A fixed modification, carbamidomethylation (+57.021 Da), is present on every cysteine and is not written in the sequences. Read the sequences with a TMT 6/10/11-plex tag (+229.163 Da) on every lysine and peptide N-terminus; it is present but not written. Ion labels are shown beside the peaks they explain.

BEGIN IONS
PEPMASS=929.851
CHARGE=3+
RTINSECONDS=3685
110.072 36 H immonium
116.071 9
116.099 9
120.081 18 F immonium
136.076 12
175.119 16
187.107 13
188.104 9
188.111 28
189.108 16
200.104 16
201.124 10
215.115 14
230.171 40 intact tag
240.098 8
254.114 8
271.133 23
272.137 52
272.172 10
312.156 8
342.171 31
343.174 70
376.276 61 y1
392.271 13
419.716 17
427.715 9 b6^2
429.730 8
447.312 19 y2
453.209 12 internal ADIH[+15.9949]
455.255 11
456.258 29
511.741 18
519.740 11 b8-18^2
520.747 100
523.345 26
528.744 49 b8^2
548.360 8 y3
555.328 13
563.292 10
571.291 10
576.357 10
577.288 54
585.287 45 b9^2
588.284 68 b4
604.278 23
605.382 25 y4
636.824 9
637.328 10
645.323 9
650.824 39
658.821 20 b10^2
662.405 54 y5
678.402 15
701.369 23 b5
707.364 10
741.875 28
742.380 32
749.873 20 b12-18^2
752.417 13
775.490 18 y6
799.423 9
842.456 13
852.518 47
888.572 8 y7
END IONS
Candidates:
1. DGADIH[+15.9949]SDLFISIAQAILGGTAK - 35%
2. other - 65%
Precursor neutral mass: 2786.531 Da

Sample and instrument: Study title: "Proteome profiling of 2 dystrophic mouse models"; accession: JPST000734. This one is from Mus musculus. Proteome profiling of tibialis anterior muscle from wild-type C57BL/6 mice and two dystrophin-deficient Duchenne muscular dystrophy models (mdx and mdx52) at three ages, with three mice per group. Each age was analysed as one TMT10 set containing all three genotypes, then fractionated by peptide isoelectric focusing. Recorded for this sample: strain: C57BL/6 background; material: tibialis anterior muscle; health: mixed: healthy and Duchenne muscular dystrophy models; multiplexed genotypes: wild type, mdx, mdx52 (3 mice each); fraction: IEF fraction 32. Cleaved with trypsin. The measurements used Q Exactive as the mass spectrometer and HCD for fragmentation.